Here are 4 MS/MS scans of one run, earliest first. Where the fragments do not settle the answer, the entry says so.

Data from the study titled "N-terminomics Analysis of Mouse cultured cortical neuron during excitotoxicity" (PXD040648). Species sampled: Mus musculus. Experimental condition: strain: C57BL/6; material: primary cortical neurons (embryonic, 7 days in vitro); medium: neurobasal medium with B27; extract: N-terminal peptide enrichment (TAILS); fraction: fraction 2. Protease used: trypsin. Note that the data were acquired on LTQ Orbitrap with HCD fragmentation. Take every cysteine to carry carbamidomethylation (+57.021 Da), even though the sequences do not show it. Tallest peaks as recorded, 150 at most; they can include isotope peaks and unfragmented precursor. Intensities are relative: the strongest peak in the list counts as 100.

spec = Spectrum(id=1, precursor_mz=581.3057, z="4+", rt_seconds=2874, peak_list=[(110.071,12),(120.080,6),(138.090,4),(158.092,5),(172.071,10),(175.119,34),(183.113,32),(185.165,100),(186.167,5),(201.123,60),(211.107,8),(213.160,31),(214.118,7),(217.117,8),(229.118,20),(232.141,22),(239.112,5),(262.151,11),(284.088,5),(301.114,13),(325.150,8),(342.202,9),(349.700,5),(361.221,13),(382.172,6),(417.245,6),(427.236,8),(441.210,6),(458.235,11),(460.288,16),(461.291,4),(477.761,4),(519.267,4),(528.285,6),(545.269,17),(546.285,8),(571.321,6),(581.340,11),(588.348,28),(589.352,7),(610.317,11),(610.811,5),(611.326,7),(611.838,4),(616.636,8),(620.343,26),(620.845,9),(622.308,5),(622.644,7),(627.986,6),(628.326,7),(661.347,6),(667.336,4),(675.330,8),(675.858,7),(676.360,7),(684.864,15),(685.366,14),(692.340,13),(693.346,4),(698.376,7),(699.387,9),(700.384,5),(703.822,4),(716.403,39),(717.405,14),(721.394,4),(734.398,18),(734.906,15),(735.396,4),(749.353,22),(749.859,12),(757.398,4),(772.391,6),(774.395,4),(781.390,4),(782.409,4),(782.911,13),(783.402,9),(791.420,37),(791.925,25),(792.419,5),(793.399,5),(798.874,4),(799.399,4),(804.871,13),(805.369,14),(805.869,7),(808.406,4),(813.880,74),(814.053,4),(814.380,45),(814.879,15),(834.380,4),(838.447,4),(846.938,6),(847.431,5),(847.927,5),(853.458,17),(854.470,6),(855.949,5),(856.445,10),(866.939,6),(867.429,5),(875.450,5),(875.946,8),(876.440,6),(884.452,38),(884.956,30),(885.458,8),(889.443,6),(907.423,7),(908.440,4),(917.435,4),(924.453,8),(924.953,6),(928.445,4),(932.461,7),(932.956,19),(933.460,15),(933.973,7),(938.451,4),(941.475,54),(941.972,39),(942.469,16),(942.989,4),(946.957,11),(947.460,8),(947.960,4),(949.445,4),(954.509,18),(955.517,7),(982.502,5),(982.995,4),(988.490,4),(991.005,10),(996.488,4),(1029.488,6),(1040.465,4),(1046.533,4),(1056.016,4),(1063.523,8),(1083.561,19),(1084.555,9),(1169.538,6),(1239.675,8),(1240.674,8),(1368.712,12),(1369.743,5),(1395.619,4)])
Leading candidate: LVEVNGENVEK[+28.0313]ETHQQVVSR (highly likely)
Modified residues: dimethylation on K11 | Backbone bonds with an ion: 16 of 19
Peak labels: immonium H = 110.07, y1-17 = 158.09, internal NG = 172.07, y1 = 175.12, a2 = 185.17, a2 iso1 = 186.17, internal VE-28 = 201.12, internal VE-18 = 211.11, b2 = 213.16, internal VN = 214.12, internal VE = 229.12, internal TH = 239.11, y2 = 262.15, internal NGE = 301.11, b3 = 342.20, y6-18^2 = 349.70, y3 = 361.22, y7^2 = 427.24, y4 = 460.29, y4 iso1 = 461.29, y8^2 = 477.76, y5-17 = 571.32, y5 = 588.35, y5 iso1 = 589.35, y10-17^2 = 611.84, b11^2 = 620.34, b11^2 iso1 = 620.85, y16^3 = 627.99, y16^3 iso1 = 628.33, b12-18^2 = 675.86, b12-18^2 iso1 = 676.36, b12^2 = 684.86, b12^2 iso1 = 685.37, y6-17 = 699.39, y6-17 iso1 = 700.38, y6 = 716.40, y6 iso1 = 717.41, y12^2 = 734.40, y12^2 iso1 = 734.91, y13-18^2 = 782.41, y13-17^2 = 782.91, y13^2 = 791.42, y13^2 iso1 = 791.93, y14-18^2 = 846.94, y7 = 853.46, y14^2 = 855.95, y14^2 iso1 = 856.45, y15-18^2 = 875.45, y15-17^2 = 875.95, y15^2 = 884.45, y15^2 iso1 = 884.96, y15^2 iso2 = 885.46, y16-18^2 = 932.46, y16-17^2 = 932.96, y16-17^2 iso1 = 933.46, y16^2 = 941.48, y16^2 iso1 = 941.97, y16^2 iso2 = 942.47, y8 = 954.51, y8 iso1 = 955.52, y17-17^2 = 982.50, y17^2 = 991.01, y18-18^2 = 1046.53, y9 = 1083.56, y9 iso1 = 1084.56, b11 = 1239.68, b11 iso1 = 1240.67, b12 = 1368.71

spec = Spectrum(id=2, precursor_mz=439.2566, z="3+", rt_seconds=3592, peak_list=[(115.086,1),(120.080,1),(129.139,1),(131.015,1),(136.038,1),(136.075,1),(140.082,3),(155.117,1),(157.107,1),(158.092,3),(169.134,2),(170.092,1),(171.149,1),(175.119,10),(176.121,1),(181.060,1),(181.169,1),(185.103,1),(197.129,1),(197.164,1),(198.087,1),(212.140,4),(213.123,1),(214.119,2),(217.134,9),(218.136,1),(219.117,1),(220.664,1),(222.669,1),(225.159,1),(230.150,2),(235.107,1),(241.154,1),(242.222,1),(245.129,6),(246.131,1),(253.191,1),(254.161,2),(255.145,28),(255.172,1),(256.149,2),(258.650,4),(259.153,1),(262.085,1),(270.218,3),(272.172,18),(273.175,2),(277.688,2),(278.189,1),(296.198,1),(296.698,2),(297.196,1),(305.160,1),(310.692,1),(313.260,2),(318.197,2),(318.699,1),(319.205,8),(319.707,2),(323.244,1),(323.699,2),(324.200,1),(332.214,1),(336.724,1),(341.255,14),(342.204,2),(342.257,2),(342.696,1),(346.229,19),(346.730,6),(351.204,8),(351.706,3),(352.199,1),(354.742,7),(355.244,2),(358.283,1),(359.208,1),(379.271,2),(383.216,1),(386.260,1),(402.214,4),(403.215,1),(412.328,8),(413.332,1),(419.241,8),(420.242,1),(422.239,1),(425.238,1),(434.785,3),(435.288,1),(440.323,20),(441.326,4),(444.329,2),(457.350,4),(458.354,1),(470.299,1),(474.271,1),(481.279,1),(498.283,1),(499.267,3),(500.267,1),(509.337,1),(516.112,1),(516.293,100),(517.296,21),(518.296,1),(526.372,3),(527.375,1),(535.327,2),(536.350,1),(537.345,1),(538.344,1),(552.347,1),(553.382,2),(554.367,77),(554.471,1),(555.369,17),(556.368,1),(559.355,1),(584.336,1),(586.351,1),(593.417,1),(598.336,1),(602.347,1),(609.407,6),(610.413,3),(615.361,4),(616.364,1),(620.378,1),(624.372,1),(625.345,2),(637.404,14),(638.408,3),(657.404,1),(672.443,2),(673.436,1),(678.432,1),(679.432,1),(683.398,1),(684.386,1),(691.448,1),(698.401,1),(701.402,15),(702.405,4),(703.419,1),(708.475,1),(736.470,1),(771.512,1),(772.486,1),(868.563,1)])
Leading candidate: K[+28.0313]LAVNM[+15.9949]VPFPR (more likely than not); [+28.0313]-KLAVNM[+15.9949]VPFPR (less likely)
Positional isomers that this scan does not fully resolve.
Peak labels (top candidate): immonium F = 120.08, a1 = 129.14, y1-18 = 157.11, y1-17 = 158.09, internal VP-28 = 169.13, y1 = 175.12, y1 iso1 = 176.12, internal VP = 197.13, internal VN = 214.12, internal PF-28 = 217.13, internal PF-28 iso1 = 218.14, b4^2 = 220.66, a2 = 242.22, internal PF = 245.13, internal PF iso1 = 246.13, b2-17 = 253.19, y2-18 = 254.16, y2-17 = 255.15, y2-17 iso1 = 256.15, y4^2 = 258.65, y4^2 iso1 = 259.15, internal NM[+15.9949] = 262.09, b2 = 270.22, y2 = 272.17, y2 iso1 = 273.18, b5^2 = 277.69, b5^2 iso1 = 278.19, a3 = 313.26, b3-18 = 323.24, b3 = 341.26, b3 iso1 = 342.26, b6^2 = 351.20, b6^2 iso1 = 351.71, y3-17 = 402.21, y3-17 iso1 = 403.22, y3 = 419.24, y3 iso1 = 420.24, y4-18 = 498.28, y4-17 = 499.27, y4-17 iso1 = 500.27, y4 = 516.29, y4 iso1 = 517.30, y4 iso2 = 518.30, a5 = 526.37, a5 iso1 = 527.38, b5-18 = 536.35, b5-17 = 537.35, b5 = 554.37, b5 iso1 = 555.37, b5 iso2 = 556.37, y5-17 = 598.34, y5 = 615.36, y5 iso1 = 616.36, b6-64 = 637.40, b6-64 iso1 = 638.41, b6-18 = 683.40, y6-64 = 698.40, b6 = 701.40, b6 iso1 = 702.41, b7-64 = 736.47

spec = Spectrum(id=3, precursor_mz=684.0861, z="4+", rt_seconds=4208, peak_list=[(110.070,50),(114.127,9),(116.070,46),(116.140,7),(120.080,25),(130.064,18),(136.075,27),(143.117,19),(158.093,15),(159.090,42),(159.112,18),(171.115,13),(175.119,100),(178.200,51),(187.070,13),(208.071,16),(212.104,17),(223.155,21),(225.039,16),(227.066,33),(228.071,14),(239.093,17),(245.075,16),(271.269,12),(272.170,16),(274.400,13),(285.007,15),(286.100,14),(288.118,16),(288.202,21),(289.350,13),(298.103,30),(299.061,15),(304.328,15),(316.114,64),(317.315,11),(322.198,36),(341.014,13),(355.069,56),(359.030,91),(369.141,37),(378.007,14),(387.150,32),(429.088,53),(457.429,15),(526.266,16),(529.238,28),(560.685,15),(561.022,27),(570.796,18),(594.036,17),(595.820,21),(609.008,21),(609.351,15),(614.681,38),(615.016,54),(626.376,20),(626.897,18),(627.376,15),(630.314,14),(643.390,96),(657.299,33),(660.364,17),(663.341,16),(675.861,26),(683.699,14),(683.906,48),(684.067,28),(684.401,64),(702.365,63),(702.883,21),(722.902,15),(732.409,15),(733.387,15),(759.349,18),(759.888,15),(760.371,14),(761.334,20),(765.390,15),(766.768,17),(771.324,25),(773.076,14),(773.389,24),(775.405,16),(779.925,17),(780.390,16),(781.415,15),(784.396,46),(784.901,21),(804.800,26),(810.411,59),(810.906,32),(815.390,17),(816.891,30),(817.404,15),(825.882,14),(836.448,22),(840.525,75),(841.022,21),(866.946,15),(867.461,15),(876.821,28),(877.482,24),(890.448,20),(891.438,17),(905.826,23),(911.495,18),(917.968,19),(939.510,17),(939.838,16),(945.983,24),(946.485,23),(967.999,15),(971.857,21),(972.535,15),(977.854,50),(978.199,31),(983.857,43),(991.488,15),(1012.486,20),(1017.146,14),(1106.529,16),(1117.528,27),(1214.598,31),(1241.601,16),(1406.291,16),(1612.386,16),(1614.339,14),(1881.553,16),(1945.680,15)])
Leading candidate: [+28.0313]-SHFEQWGTLTDCVVMRDPNTK[+28.0313]R (about even)
Peak labels: immonium H = 110.07, b1 = 116.07, immonium F = 120.08, y1-17 = 158.09, immonium W = 159.09, y1 = 175.12, y5^2 = 322.20, b4 = 529.24, y5 = 643.39, b5 = 657.30, y11^2 = 702.37, y12^2 = 759.89, y13^2 = 810.41, y13^2 iso1 = 810.91, y14^2 = 866.95, y16^2 = 945.98, y16^2 iso1 = 946.49

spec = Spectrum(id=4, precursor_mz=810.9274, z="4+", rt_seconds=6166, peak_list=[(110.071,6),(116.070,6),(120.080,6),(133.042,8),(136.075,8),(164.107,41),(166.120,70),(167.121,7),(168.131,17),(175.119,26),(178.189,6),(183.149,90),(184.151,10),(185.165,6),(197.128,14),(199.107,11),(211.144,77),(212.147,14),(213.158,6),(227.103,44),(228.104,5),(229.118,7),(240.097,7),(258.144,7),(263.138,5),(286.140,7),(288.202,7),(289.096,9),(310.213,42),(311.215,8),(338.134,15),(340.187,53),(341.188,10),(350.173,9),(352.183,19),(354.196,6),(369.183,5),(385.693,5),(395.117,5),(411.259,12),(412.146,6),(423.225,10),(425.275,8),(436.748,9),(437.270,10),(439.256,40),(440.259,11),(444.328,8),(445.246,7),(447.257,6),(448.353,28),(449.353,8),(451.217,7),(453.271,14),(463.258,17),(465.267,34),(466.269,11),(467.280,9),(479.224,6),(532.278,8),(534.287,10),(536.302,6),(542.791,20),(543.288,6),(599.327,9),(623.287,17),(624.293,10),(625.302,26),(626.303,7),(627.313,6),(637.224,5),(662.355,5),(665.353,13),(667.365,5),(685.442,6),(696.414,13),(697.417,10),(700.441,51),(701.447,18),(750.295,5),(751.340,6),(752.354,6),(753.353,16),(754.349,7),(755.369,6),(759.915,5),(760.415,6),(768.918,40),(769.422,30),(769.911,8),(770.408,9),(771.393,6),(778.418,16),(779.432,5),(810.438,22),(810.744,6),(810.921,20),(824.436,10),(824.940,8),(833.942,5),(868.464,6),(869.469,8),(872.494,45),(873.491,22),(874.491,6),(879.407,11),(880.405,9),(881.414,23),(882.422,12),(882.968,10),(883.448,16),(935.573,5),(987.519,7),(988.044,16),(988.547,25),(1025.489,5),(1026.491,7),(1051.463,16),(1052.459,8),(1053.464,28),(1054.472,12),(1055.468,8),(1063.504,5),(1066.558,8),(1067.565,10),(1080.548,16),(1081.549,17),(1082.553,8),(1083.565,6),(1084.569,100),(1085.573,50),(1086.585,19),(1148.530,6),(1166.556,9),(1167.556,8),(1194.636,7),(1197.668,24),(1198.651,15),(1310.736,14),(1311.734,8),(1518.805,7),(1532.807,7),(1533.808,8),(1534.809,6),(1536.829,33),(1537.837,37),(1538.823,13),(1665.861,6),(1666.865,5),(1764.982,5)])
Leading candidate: [+32.0564]-YASICQQNGIVPIVEPEILPDGDHDLK[+32.0564]R (highly likely)
Modified residues: a deuterated dimethyl label on the N-terminus and a deuterated dimethyl label on K27 | Backbone bonds with an ion: 15 of 27
Peak labels: immonium H = 110.07, immonium C(cam) = 133.04, immonium Y = 136.08, a1 = 168.13, y1 = 175.12, internal IVP = 310.21, internal IVP iso1 = 311.22, internal PEI = 340.19, internal PEI iso1 = 341.19, b3 = 354.20, y7^2 = 436.75, internal PIVE = 439.26, internal PIVE iso1 = 440.26, y3 = 448.35, y3 iso1 = 449.35, internal PEIL = 453.27, b4 = 467.28, y9^2 = 542.79, y9^2 iso1 = 543.29, y10^2 = 599.33, internal PDGDHD = 637.22, internal PIVEPE = 665.35, y5 = 700.44, y5 iso1 = 701.45, b6 = 755.37, y13-18^2 = 759.92, y13-18^2 iso1 = 760.42, y13^2 = 768.92, y13^2 iso1 = 769.42, y14-18^2 = 824.44, y14-18^2 iso1 = 824.94, y7 = 872.49, y7 iso1 = 873.49, y7 iso2 = 874.49, y15^2 = 882.97, y8 = 987.52, y17^2 = 988.04, y17^2 iso1 = 988.55, y9-18 = 1066.56, y9 = 1084.57, y9 iso1 = 1085.57, y9 iso2 = 1086.59, y11 = 1310.74, y11 iso1 = 1311.73, b27^2 = 1533.81, y13 = 1536.83, y13 iso1 = 1537.84, y14 = 1665.86, y14 iso1 = 1666.87